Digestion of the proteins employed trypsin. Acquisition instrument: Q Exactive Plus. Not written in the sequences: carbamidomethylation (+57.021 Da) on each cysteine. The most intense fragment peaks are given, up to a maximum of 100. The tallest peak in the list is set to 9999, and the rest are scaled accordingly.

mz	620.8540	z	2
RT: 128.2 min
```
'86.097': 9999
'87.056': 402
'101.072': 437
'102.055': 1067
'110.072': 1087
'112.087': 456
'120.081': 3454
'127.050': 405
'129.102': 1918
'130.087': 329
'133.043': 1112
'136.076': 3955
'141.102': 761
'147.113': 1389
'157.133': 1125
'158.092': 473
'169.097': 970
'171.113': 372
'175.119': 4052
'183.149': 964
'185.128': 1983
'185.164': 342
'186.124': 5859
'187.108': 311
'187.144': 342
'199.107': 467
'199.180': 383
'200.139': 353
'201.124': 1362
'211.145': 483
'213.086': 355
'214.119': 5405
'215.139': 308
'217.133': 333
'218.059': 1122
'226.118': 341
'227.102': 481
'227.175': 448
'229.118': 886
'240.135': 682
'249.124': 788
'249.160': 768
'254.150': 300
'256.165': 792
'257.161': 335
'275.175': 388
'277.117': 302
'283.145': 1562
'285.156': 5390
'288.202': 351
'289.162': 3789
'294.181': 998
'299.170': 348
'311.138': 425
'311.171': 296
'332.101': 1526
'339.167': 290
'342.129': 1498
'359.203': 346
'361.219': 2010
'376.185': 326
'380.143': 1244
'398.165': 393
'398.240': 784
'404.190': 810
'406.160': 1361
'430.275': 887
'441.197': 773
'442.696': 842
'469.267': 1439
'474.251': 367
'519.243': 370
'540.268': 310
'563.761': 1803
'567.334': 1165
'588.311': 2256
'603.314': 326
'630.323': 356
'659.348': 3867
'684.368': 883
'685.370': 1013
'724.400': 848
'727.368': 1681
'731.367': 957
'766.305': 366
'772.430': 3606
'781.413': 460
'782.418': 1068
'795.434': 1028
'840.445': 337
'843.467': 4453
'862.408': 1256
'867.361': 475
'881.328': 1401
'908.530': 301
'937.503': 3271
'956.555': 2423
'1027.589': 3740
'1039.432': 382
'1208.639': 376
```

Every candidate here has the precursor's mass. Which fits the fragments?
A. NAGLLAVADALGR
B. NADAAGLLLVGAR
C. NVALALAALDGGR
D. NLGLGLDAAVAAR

C. Matching b and y ions: 2 for A, 1 for B, 12 for C and 5 for D.

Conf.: 0.99
What each peak is: imm. L/I 86.097, a1+ 87.056, imm. R-NH3 112.087, internal AL-CO 157.133, y1-NH3+ 158.092, internal VA 171.113, y1+ 175.119, internal AL 185.128, a2+ 186.124, internal LD-CO 201.124, b2+ 214.119, internal LD 229.118, internal ALA 256.165, a3+ 257.161, b3+ 285.156, y3+ 289.162, b4+ 398.240, y4+ 404.190, y6+ 588.311, y7+ 659.348, y8+ 772.430, y9+ 843.467, y10+ 956.555, y11+ 1027.589